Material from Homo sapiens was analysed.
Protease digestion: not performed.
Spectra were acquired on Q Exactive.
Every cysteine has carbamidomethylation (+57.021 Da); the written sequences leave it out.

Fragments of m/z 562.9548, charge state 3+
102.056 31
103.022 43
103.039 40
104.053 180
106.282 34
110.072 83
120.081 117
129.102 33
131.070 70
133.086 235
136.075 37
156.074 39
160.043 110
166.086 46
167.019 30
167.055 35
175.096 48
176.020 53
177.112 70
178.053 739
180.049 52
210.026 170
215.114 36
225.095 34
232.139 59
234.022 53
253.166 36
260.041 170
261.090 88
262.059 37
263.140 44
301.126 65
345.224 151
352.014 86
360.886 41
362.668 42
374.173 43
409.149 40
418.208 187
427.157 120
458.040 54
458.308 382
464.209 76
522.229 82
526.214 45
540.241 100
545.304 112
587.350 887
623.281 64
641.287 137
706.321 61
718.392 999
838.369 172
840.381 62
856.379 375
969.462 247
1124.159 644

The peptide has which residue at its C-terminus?
Glycine, symbol G.

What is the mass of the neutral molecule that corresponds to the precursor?
Result 1685.843 Da; calc: (m/z − 1.00728) × 3.

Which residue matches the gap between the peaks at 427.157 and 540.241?
It works out to 113.084, which fits leucine or isoleucine (L/I) (residue mass 113.084).

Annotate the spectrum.
232.139 = y2 +RG, 345.224 = y3 +L, 458.308 = y4 +I, 587.350 = y5 +E, 718.392 = y6 +M, 427.157 = b4, 540.241 = b5 +L, 641.287 = b6 +T, 856.379 = b8 +TN, 969.462 = b9 +I, 215.114 = y2-NH3, 409.149 = b4-H2O, 522.229 = b5-H2O, 623.281 = b6-H2O, 362.668 = b7-H2O 2+, 838.369 = b8-H2O, 261.090 = int ME, 374.173 = int IME, 102.056 = immonium E, 104.053 = immonium M, 110.072 = immonium H

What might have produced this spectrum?
DSHSLTTNIMEILRG
Match probability: 99%

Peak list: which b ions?
b4, b5, b6, b8 and b9.

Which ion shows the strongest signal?
Peak m/z 718.392 -> y6: the last 6 residues (MEILRG), charge 1+.

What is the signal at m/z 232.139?
m/z 232.139 corresponds to y2, i.e. the last 2 residues (RG), charge 1+.

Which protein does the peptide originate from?
Fibrinogen alpha chain (FGA, P02671), residues 101 to 115.